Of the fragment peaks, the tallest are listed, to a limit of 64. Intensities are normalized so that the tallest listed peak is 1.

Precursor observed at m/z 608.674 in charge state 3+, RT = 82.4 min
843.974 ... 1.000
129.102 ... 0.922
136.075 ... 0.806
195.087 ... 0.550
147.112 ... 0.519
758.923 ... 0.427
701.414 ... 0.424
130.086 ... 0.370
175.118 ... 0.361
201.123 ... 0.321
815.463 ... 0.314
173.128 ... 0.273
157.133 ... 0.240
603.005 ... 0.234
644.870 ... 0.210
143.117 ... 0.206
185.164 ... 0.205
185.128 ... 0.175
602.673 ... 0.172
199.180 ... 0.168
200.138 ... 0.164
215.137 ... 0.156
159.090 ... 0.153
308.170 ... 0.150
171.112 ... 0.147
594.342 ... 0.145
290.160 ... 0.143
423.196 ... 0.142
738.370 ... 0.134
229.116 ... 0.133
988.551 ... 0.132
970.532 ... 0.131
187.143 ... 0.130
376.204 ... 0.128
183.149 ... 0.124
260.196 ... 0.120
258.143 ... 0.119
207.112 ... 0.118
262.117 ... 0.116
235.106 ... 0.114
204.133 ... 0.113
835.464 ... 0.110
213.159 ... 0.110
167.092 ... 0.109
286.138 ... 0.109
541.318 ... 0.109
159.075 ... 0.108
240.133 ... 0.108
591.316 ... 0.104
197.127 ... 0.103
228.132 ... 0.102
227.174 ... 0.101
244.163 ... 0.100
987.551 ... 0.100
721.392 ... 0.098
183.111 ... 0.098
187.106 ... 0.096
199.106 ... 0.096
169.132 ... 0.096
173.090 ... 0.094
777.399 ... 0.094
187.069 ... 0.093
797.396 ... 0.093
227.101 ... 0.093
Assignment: HGIDLTTVTGTGIGGRIR
Confidence: secure
Mods: none
Molecular formula: C77H134N26O25
Share of listed intensity explained: 41%
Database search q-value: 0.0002
Peak annotations: 167.092 a2; 175.118 y1; 195.087 b2; 228.132 internal GIG; 240.133 internal VTG-18; 258.143 internal VTG; 286.138 internal GID; 290.160 b3-18; 308.170 b3; 423.196 b4; 541.318 y5-17; 594.342 y12^2; 602.673 precursor-18^3; 603.005 precursor-18^3+i; 644.870 y13^2; 701.414 y14^2; 738.370 b7; 758.923 y15^2; 815.463 y16^2; 835.464 y17-17^2; 843.974 y17^2; 970.532 y10-17

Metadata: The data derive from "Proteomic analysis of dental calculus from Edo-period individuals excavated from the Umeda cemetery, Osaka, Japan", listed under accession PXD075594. Conditions of this sample: organism: Homo sapiens; material: dental calculus (archaeological). Protease for the digest: trypsin. MS2 spectra: HCD, acquired on Q Exactive Plus.